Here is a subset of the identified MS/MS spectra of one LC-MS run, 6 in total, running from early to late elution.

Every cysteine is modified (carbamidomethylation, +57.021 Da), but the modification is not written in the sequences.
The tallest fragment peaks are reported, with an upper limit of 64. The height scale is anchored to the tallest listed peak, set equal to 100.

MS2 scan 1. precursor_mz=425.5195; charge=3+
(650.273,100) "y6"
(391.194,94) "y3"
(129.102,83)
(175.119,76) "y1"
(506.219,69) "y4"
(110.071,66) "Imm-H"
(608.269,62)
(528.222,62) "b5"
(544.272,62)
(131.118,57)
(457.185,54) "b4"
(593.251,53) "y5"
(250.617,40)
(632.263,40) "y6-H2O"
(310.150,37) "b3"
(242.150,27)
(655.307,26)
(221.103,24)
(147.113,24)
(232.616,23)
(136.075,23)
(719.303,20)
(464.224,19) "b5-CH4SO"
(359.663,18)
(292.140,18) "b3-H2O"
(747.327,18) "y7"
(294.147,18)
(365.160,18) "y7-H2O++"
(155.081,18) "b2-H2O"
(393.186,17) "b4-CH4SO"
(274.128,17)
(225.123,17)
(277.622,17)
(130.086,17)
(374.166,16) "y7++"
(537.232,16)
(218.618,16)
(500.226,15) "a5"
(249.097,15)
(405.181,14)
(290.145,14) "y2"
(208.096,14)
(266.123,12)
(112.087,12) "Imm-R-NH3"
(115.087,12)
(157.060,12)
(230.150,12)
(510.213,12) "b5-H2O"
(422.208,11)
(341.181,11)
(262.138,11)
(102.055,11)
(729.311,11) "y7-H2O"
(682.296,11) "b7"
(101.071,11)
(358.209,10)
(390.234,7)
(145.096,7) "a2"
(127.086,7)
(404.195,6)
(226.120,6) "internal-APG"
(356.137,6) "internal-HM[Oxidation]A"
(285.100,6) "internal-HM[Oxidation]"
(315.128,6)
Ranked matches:
1. ATHM[Oxidation]APGSDTDR (high)

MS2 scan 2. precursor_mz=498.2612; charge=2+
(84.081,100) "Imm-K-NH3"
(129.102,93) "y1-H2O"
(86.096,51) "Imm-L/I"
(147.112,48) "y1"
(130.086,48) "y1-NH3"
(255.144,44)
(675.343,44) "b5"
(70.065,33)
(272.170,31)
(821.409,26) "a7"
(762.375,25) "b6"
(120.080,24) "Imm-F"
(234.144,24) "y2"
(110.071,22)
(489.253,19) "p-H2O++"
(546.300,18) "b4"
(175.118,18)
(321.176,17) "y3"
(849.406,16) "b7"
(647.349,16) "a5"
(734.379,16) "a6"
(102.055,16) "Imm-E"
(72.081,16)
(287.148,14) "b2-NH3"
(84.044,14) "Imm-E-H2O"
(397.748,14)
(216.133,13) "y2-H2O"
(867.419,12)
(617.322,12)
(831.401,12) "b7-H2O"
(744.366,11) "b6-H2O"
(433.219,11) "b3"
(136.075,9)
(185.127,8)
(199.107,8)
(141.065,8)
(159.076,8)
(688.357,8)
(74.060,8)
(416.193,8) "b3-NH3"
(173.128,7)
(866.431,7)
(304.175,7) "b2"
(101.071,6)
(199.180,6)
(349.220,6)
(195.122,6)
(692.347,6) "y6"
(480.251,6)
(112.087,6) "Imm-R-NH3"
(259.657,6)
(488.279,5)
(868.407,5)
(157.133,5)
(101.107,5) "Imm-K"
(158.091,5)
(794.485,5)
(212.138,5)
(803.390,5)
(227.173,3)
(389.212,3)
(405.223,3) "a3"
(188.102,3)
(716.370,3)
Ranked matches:
1. FREIESSK (high)

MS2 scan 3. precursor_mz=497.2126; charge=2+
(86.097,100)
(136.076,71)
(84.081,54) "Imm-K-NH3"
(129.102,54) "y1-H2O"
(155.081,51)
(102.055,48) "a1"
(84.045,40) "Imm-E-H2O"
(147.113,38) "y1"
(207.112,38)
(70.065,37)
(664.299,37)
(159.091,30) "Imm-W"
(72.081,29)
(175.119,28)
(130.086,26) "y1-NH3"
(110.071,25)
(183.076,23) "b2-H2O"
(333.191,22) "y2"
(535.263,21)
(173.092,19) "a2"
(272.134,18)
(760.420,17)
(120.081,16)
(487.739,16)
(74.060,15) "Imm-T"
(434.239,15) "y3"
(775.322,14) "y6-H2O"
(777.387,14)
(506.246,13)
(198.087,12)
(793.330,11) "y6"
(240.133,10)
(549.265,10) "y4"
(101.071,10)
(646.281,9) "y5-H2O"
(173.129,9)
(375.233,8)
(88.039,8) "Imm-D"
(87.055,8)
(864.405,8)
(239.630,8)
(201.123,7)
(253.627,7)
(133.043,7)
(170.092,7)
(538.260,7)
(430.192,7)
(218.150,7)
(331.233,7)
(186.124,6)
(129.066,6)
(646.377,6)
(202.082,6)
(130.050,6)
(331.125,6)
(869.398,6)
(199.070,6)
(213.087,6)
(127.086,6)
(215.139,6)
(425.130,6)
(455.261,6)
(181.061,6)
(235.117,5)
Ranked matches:
1. EAEDDTWK (high)

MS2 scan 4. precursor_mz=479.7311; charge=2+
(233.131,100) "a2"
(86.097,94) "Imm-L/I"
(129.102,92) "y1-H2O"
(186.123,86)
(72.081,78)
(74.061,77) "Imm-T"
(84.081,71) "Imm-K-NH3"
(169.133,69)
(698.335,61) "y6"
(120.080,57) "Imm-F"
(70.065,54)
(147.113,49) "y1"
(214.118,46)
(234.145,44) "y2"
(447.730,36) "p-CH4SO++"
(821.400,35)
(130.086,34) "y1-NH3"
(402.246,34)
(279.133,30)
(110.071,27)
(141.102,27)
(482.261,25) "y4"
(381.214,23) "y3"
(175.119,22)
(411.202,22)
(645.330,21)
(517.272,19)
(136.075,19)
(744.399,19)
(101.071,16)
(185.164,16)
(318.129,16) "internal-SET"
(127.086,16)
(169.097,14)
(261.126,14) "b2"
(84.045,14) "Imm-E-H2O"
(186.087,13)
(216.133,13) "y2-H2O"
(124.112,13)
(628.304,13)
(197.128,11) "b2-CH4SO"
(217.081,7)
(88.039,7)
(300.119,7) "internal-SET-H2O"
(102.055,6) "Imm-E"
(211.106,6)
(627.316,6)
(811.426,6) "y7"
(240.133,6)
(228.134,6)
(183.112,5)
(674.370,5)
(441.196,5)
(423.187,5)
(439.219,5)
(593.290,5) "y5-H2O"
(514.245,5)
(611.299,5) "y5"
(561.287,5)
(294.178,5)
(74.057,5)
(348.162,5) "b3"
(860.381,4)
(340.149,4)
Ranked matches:
1. M[Oxidation]LSETFSK (high)

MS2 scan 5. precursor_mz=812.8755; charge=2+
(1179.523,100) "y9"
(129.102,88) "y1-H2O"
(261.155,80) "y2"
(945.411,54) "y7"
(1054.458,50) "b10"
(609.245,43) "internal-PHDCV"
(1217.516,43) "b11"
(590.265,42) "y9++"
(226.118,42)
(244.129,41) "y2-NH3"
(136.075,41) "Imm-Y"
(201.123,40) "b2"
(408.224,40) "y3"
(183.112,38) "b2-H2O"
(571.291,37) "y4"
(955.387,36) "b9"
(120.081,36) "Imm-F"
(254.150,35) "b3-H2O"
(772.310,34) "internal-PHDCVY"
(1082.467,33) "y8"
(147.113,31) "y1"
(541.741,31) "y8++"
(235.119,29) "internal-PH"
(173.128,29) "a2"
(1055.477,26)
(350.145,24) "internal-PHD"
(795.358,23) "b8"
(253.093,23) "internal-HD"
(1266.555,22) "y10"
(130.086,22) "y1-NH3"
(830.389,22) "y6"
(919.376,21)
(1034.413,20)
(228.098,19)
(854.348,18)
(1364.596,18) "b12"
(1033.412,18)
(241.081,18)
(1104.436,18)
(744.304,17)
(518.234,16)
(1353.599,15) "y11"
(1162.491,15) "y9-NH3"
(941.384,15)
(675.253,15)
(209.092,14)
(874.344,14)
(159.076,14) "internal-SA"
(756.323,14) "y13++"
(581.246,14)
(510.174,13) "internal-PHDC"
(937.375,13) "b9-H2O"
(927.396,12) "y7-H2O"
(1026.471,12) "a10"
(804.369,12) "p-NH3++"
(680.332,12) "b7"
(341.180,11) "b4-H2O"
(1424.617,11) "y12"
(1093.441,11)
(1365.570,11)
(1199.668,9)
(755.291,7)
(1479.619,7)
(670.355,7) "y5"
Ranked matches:
1. LSASSPHDCVYFNK (high)

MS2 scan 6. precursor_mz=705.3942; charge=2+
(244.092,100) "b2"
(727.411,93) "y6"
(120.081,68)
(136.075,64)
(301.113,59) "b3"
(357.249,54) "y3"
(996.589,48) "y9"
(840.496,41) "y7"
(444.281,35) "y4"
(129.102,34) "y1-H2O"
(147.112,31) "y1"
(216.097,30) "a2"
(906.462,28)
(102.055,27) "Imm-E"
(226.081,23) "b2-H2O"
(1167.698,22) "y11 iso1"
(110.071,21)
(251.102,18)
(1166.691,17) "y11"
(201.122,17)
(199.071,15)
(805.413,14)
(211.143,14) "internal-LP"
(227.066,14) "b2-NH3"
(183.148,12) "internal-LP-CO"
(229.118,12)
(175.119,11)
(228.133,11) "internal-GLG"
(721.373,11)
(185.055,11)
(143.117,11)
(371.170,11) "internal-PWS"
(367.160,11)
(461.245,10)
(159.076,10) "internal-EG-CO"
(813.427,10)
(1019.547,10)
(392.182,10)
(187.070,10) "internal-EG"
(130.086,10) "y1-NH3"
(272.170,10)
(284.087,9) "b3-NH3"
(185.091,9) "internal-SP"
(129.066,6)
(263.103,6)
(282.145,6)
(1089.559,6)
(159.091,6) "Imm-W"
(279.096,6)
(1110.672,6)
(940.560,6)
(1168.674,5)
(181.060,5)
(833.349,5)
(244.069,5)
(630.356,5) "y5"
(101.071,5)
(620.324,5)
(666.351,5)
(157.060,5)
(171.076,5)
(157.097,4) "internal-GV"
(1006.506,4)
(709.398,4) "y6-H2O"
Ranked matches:
1. NEGLGVLPWSPLK (high)

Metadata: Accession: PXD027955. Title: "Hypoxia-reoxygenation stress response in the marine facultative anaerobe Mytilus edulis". The sample originates from Mytilus edulis. Experimental condition: material: digestive gland mitochondria; extract: phosphoprotein enrichment; treatment: hypoxia-reoxygenation (10 min anoxia, 15 min reoxygenation). Proteins were cut into peptides with trypsin. Instrument | Q Exactive.